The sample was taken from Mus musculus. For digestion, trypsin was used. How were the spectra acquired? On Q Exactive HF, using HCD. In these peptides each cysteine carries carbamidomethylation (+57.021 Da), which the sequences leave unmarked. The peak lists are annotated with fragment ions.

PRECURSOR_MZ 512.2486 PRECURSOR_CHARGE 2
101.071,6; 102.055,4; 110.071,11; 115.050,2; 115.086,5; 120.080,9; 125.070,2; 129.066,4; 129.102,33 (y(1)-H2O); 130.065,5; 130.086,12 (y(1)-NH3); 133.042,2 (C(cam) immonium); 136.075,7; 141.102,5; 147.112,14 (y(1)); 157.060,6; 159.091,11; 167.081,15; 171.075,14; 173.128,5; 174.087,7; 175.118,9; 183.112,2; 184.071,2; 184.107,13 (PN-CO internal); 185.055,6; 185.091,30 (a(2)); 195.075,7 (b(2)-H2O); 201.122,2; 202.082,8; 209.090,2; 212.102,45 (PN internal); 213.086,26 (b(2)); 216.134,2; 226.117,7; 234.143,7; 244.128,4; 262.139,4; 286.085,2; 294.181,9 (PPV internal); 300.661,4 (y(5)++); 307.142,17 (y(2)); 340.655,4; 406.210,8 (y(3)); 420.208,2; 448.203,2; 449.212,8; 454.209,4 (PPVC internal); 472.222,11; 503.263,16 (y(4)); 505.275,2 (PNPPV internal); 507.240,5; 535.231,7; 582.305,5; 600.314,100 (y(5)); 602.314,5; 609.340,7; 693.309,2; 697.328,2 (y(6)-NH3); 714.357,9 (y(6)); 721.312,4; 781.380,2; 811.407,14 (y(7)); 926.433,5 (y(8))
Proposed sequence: PDPNPPVCK
How sure: confident
Modifications: only the fixed ones
Molecular formula: C44H70N12O14S
Calculated mass: 1022.4855 Da
Precursor mass error: -2.8 ppm
Intensity explained: 61%
Cleavages seen: 8 of 8
Source protein: NACHT, LRR and PYD domains-containing protein 3 (Nlrp3, Q8R4B8)
Organism: Mus musculus
Observed mass: 1022.483 Da